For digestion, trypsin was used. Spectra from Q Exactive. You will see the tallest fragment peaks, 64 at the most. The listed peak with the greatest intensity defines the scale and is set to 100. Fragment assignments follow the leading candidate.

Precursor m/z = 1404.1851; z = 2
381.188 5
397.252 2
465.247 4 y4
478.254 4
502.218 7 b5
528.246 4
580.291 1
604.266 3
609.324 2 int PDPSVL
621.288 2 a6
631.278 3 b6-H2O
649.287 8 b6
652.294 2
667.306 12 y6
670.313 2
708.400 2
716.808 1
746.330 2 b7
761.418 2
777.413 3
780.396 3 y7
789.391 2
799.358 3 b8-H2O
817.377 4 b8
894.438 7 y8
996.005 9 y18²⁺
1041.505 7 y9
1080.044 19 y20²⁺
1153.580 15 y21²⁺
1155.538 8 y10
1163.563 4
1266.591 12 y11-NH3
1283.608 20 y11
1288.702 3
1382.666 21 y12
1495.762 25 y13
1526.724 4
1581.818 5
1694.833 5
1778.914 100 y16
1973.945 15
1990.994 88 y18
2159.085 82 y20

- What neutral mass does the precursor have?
  Neutral mass: 2806.356 Da; formula: (m/z − 1.00728) × 2.

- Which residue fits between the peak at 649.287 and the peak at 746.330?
  Here the gap is 97.043, a match for proline (P) with its residue mass of 97.053.

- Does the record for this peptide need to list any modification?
  No, none.

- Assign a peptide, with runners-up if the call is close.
  SDLGEFPAPDPSVLVQNFNISDFNGK (very strong)